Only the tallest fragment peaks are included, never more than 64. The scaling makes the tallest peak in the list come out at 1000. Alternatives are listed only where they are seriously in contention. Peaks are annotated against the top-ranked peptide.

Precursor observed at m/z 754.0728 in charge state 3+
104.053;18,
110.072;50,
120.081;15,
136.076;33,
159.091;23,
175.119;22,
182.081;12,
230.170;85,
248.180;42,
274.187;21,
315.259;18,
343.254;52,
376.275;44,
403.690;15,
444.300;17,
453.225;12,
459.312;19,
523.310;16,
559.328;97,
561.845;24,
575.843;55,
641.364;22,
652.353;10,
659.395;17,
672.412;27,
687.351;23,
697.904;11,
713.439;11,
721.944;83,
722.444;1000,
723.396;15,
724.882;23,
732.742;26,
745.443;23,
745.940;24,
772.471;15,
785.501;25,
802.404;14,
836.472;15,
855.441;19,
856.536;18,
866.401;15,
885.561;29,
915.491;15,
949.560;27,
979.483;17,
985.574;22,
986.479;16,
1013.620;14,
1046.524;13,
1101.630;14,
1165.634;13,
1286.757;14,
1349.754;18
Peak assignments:
y1	175.12
y8	866.40
y9	979.48
b1	343.25
b2	444.30
b9	1013.62
b10^2	575.84
b11^2	641.36
b12^2	697.90
y8-64	802.40
y9-64	915.49
y10-64	1046.52
a1	315.26
prec-64^3	732.74
imm M	104.05
imm H	110.07
intact tag	230.17
Possible identities:
#1 [TMT6plex]-ITLGLAGTGHMLGTVTGM[Oxidation]ER | fairly high, 90%
Mods: a TMT 6/10/11-plex tag on the N-terminus and oxidation on M18
Calculated mass: 2259.1918 Da
Mass error: +2.1 ppm
Bond coverage: 7 of 19
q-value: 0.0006
Source protein: Gamma-glutamyltransferase family protein (E8L03_02690, A0ABX6NM64)
Protein's organism: Oceanidesulfovibrio marinus
Likely also present: [TMT6plex]-LTDILAEM[Oxidation]K[TMT6plex], 2+, precursor 754.44. Ions: y1 376.28, y2 523.31, b3 559.33, y3 652.35, b4 672.41, b5 785.50, y5 836.47, b6 856.54, y6 949.56, b7 985.57, y8 1165.63

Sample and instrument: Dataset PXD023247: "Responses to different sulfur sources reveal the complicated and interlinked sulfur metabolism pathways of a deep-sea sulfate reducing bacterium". The sample was sourced from Oceanidesulfovibrio marinus. Experimental condition: run type: fraction series; strain: CS1; material: cells. Digested with trypsin. The mass spectrometer used was Q Exactive Plus, with HCD as the fragmentation method.